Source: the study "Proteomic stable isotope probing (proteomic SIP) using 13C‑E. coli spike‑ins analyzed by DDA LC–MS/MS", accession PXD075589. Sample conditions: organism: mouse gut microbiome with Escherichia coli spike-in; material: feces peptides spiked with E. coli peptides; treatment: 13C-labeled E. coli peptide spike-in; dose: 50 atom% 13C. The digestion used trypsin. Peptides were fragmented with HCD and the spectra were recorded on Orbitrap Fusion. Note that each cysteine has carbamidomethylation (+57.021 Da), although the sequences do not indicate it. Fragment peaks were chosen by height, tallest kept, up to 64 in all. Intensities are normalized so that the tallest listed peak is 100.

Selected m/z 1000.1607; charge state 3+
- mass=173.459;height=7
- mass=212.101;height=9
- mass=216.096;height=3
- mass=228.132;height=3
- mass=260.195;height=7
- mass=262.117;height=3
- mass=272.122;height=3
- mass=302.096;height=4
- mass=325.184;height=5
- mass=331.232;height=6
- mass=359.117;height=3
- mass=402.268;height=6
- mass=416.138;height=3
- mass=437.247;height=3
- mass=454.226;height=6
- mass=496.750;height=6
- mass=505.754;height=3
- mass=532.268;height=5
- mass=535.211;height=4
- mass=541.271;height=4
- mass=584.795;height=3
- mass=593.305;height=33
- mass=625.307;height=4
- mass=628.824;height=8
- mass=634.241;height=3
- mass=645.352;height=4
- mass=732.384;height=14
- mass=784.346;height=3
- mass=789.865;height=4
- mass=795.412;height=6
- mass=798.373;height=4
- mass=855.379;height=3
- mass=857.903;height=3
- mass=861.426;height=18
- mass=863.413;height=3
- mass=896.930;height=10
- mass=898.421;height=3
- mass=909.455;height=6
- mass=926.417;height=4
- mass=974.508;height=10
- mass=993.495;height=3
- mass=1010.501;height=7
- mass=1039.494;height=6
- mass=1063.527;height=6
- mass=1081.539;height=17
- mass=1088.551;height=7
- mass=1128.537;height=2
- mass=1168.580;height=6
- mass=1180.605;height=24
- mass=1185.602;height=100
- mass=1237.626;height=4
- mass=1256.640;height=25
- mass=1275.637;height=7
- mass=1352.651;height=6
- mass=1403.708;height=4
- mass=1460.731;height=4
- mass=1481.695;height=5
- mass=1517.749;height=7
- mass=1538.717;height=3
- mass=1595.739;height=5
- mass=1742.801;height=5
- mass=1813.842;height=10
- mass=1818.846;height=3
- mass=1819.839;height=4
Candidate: SVLHGMGLNTAVGDEGGFAPNLESNEAAIK (high)
PTMs: none
Formula: C128H204N36O45S
Monoisotopic mass: 2997.4502 Da
Mass error: +3.4 ppm
Bond coverage: 22 of 29
Order taken from the database: S1-H4, G5-M6, G7-L8, N25-E26, I29-K30
Peak labels:
- PN internal, 212.101
- NT internal, 216.096
- LN internal, 228.132
- y2, 260.195
- GGF internal, 262.117
- VGD internal, 272.122
- GDE internal, 302.096
- PNL internal, 325.184
- y3, 331.232
- GDEG internal, 359.117
- y4, 402.268
- b4, 437.247
- PNLE internal, 454.226
- b10-H2O++, 496.750
- b10++, 505.754
- b11-H2O++, 532.268
- b11++, 541.271
- y11-NH3++, 584.795
- y11++, 593.305
- b6, 625.307
- y12++, 628.824
- y6, 645.352
- y7, 732.384
- b17-NH3++, 789.865
- b8, 795.412
- b17++, 798.373
- y8, 861.426
- b19-H2O++, 898.421
- b9, 909.455
- y9, 974.508
- b10, 1010.501
- b11-H2O, 1063.527
- b11, 1081.539
- y10, 1088.551
- y11-NH3, 1168.580
- b12, 1180.605
- y11, 1185.602
- b13, 1237.626
- y12, 1256.640
- b14, 1352.651
- y13, 1403.708
- y14, 1460.731
- b15, 1481.695
- y15, 1517.749
- b16, 1538.717
- b17, 1595.739
- b18, 1742.801
- b19, 1813.842
- y18, 1818.846
- y18 13C, 1819.839